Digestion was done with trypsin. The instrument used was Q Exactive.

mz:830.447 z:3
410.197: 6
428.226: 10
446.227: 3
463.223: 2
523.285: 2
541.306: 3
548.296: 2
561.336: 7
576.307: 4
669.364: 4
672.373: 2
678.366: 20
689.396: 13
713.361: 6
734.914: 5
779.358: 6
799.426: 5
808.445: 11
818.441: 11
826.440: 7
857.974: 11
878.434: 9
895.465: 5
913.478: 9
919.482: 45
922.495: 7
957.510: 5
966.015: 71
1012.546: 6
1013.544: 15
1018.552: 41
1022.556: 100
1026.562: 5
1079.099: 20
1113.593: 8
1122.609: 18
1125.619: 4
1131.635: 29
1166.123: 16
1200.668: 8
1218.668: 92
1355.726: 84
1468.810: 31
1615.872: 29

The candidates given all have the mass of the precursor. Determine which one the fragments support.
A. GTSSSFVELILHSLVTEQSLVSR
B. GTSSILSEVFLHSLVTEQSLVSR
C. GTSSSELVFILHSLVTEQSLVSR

Answer: B
Matches (b and y ions) = 14 for A, 21 for B and 14 for C.

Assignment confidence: almost certain
Fragment matches:
b5	446.227
y5	561.336
y12-H2O^2+	669.364
y6-NH3	672.373
y12^2+	678.366
y6	689.396
y13^2+	734.914
y14^2+	808.445
y7	818.441
y15^2+	857.974
y8	919.482
y16^2+	922.495
y17-NH3^2+	957.510
y17^2+	966.015
y18-H2O^2+	1013.544
y9	1018.552
y18^2+	1022.556
y19^2+	1079.099
y20^2+	1122.609
y10	1131.635
y21^2+	1166.123
y11-H2O	1200.668
y11	1218.668
y12	1355.726
y13	1468.810
y14	1615.872